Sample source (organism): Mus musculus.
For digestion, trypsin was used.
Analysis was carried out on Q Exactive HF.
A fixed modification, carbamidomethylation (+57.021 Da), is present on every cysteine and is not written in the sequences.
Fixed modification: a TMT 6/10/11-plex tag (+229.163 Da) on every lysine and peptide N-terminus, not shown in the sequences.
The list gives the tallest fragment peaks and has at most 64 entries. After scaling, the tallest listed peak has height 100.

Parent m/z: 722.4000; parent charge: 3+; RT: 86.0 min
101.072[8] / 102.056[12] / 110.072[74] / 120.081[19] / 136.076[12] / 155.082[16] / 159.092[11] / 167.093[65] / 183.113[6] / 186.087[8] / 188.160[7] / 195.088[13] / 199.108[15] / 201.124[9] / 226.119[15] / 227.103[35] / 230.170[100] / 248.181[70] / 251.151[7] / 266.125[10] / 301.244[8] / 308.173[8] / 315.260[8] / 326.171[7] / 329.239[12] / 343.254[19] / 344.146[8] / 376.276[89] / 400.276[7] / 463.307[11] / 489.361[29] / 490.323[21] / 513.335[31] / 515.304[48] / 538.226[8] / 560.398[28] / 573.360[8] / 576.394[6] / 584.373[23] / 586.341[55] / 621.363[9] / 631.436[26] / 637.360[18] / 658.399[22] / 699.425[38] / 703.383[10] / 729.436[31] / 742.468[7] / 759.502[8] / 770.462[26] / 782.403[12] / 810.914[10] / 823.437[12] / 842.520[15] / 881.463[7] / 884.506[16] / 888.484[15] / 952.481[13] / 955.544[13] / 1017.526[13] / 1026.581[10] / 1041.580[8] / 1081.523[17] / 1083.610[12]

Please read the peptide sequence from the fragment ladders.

The precursor's neutral mass is 2164.178 Da, given m/z 722.4000 and charge 3+.

From a start of water plus a proton (19.018), the y ions read from the C-terminal end:
y1 376.276: +357.258 = K(+229.16)
y2 489.361: +113.085 = L/I
y3 560.398: +71.037 = A
y4 631.436: +71.038 = A
Last y -> MH+ (whole peptide): 1533.75 = a gap of unknown composition

b ladder, starting at 1.007 for a proton, read from the N-terminus:
b1 343.254: +342.247 = L/I with the terminal +229.16
b2 490.323: +147.069 = F
b3 637.360: +147.037 = M(+15.99)
b4 823.437: +186.077 = W
b5 952.481: +129.044 = E
b6 1081.523: +129.042 = E

Between the cleavages of b 1081.523 and y 631.436, by the precursor mass: 453.23 = a gap of unknown composition

These steps get as far as LFM[Oxidation]WEE(453.23 Da)AALK, leaving the gaps open. L is written for L/I.

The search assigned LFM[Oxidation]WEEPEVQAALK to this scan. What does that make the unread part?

PEVQ accounts for the 453.23 gap (calc. 453.222).
Whole peptide: calculated 2164.164 Da, measured 2164.178.

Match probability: 99%
What each peak is: [(101.072, "immonium Q"), (102.056, "immonium E"), (120.081, "immonium F"), (159.092, "immonium W"), (230.170, "cleaved tag"), (315.260, "a1"), (326.171, "internal-PEV"), (343.254, "b1"), (376.276, "y1"), (489.361, "y2"), (490.323, "b2"), (560.398, "y3"), (573.360, "b3-64"), (631.436, "y4"), (637.360, "b3"), (742.468, "y5-17"), (823.437, "b4"), (888.484, "b5-64"), (952.481, "b5"), (1017.526, "b6-64"), (1081.523, "b6")]